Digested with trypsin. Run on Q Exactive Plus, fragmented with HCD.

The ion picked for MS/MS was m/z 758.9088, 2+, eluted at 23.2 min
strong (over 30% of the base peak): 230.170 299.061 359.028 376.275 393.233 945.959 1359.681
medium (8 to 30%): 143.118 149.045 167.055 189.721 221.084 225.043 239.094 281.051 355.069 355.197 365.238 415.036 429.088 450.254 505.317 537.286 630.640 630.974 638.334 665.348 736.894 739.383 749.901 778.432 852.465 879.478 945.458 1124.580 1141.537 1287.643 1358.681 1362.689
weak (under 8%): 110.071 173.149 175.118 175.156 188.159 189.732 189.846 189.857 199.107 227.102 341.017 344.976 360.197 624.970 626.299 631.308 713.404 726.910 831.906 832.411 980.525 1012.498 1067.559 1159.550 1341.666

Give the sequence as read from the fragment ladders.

Charge 2+ and m/z 758.9088 put the neutral mass of the precursor at 1515.803 Da.

y ions in order from the C-terminus, measured from water plus a proton (19.018):
y1 376.275: +357.257 = K(+229.16)
y2 505.317: +129.042 = E
y3 665.348: +160.031 = C(+57.02)
y4 778.432: +113.084 = L/I
y5 879.478: +101.046 = T
y6 980.525: +101.047 = T
y7 1067.559: +87.034 = S
y8 1124.580: +57.021 = G
Intact peptide (MH+) less the final y ion: 392.23 = Y with the terminal +229.16

The b series goes from the N-terminus, and its starting value is a proton (1.007):
b1 393.233: +392.226 = Y with the terminal +229.16
b2 450.254: +57.021 = G
b3 537.286: +87.032 = S
b4 638.334: +101.048 = T
b5 739.383: +101.049 = T
b6 852.465: +113.082 = L/I
b7 1012.498: +160.033 = C(+57.02)
b8 1141.537: +129.039 = E
What remains between the final b ion and the whole peptide (MH+, less water)? 357.26 = K(+229.16)

The match is [TMT6plex]-YGSTTLC[Carbamidomethyl]EK[TMT6plex] (calculated mass 1515.801 Da). Caveat: nothing in these steps tells L from I.

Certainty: very high
Peak identities:
whole tag: 230.170
a1: 365.238
y1: 376.275
b1: 393.233
b2: 450.254
y2: 505.317
b3: 537.286
b4: 638.334
y3: 665.348
b5: 739.383
precursor-H2O++: 749.901
y4: 778.432
b6: 852.465
y5: 879.478
y6: 980.525
b7: 1012.498
y7: 1067.559
y8: 1124.580
b8: 1141.537